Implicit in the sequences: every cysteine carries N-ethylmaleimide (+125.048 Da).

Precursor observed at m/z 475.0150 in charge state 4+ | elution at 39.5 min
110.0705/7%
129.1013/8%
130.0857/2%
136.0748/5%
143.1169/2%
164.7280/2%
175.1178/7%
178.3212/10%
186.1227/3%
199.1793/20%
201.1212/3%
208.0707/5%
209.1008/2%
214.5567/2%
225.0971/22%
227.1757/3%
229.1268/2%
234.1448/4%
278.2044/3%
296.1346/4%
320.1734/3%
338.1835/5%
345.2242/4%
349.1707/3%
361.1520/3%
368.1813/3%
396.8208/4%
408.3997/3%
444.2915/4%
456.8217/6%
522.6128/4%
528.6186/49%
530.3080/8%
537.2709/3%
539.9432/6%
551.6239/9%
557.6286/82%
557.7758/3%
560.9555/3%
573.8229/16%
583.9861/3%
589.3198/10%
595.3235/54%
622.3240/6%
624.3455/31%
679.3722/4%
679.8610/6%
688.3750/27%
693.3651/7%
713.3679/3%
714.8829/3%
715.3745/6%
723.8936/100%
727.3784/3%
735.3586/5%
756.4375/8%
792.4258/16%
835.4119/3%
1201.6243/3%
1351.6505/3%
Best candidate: LLSHAQTSFRPSQVVAR
Reliability: 99%
Modified residues: none; Formula: C83H137N27O24; Share of listed intensity explained: 78%; Backbone bonds with an ion: 12 of 16; Measured neutral mass: 1896.031 Da; Residues the ladder does not order: F9-R10, P11-Q13, V15-A16
Fragment ions:
175.12  y1 +R
345.22  y3 +VA
444.29  y4 +V
756.44  y7 +PSQ
530.31  y9(2+) +FR
573.82  y10(2+) +S
624.35  y11(2+) +T
688.38  y12(2+) +Q
723.89  y13(2+) +A
792.43  y14(2+) +H
528.62  y14(3+)
557.63  y15(3+) +S
595.32  y16(3+) +L
227.18  b2 +LL
727.38  b13(2+)
229.13  y2-NH3
679.37  y12-H2O(2+)
679.86  y12-NH3(2+)
714.88  y13-H2O(2+)
715.37  y13-NH3(2+)
199.18  a2
201.12  internal LS
225.10  internal SH
296.13  internal SHA
320.17  internal LSH-H2O
338.18  internal LSH
110.07  imm H

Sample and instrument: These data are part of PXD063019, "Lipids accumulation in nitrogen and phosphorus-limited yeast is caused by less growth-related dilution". Species listed for the study: Yarrowia lipolytica and Rhodotorula toruloides. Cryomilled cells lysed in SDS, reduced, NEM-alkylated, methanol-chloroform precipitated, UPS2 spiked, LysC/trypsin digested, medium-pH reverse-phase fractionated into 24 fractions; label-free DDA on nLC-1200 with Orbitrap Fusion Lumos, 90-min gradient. Conditions of this sample: strain: IFO0880; material: cells; method: label-free data-dependent acquisition, Orbitrap Fusion Lumos. Digestion was done with trypsin. The experiment used HCD for fragmentation.